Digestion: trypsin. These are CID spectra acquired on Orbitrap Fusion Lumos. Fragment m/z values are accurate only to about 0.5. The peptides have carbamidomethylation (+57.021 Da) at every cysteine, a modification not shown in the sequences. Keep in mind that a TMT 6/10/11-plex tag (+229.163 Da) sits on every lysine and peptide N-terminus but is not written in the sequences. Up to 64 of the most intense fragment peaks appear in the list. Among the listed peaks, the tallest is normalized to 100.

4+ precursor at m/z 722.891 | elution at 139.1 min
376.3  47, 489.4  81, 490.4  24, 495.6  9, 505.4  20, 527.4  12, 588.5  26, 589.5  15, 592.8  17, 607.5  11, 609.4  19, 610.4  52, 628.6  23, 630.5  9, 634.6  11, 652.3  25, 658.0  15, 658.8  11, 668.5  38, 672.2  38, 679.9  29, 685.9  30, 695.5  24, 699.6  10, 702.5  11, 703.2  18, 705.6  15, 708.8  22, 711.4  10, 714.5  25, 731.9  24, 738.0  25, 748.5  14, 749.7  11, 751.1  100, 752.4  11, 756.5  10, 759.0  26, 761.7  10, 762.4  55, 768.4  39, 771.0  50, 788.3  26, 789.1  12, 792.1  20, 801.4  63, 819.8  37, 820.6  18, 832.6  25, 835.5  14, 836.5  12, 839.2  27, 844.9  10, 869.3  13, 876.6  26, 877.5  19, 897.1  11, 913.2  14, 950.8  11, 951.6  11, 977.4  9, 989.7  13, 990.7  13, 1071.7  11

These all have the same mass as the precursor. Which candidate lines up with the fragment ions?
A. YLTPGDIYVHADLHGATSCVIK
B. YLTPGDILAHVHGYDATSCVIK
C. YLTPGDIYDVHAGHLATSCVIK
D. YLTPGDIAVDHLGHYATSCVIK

A, that is, YLTPGDIYVHADLHGATSCVIK. Matching the b and y ions to the spectrum gives 21 for A, 17 for B, 17 for C and 15 for D.

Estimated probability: 0.99
Fragment assignments: [(376.3, "y1"), (489.4, "y2"), (588.5, "y3"), (748.5, "y4"), (835.5, "y5"), (751.1, "y12++"), (819.8, "y13++"), (869.3, "y14++"), (950.8, "y15++"), (607.5, "b3"), (876.6, "b6"), (913.2, "b14++"), (977.4, "b16++"), (761.7, "b5 or y19+++"), (989.7, "b7 or y7-H2O"), (490.4, "y2 iso1")]